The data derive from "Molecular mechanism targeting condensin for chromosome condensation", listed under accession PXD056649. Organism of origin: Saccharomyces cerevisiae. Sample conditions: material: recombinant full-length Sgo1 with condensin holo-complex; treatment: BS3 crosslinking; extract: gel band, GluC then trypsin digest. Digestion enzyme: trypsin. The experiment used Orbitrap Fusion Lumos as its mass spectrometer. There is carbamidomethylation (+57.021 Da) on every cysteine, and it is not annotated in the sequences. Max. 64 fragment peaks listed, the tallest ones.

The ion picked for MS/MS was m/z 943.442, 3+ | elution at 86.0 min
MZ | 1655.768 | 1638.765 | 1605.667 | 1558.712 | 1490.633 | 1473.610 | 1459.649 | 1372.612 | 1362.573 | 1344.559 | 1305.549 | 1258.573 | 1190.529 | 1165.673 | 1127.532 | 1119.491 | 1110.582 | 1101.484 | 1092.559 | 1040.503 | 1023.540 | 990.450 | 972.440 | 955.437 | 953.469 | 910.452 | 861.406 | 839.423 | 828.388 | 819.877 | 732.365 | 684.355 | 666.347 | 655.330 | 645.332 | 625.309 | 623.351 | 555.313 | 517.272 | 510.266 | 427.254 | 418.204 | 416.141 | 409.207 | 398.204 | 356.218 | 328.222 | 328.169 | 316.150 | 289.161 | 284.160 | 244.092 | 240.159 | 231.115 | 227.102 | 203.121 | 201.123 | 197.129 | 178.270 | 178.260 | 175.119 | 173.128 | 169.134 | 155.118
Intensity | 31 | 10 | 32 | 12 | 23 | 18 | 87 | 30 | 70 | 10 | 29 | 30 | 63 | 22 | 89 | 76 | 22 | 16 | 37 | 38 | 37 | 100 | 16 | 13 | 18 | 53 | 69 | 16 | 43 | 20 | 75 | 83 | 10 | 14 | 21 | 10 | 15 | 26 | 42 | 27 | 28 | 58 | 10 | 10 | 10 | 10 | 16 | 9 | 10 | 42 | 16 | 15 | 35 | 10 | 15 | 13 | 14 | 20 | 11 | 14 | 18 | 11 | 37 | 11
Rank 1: RKAAQEPELSLDQGDAEEESQVENR (confidence 90%)
PTMs: none
Backbone bonds with an ion: 15 of 24
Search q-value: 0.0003
Taxon: Saccharomyces cerevisiae
Precursor neutral mass: 2827.304 Da
Order not fixed by the main ion series: R1-S10
Peaks accounted for:
175.119: y1
289.161: y2
418.204: y3
517.272: y4
645.332: y5
732.365: y6
861.406: y7
990.450: y8
1119.491: y9
1190.529: y10
1305.549: y11
1362.573: y12
1490.633: y13
1605.667: y14
1110.582: b10
972.440: y8-18
1101.484: y9-18
1344.559: y12-18
1473.610: y13-17
173.128: internal LS-28
201.123: internal LS
227.102: internal EP
244.092: internal DQ
316.150: internal SLD
416.141: internal DQGD
655.330: internal PELSLD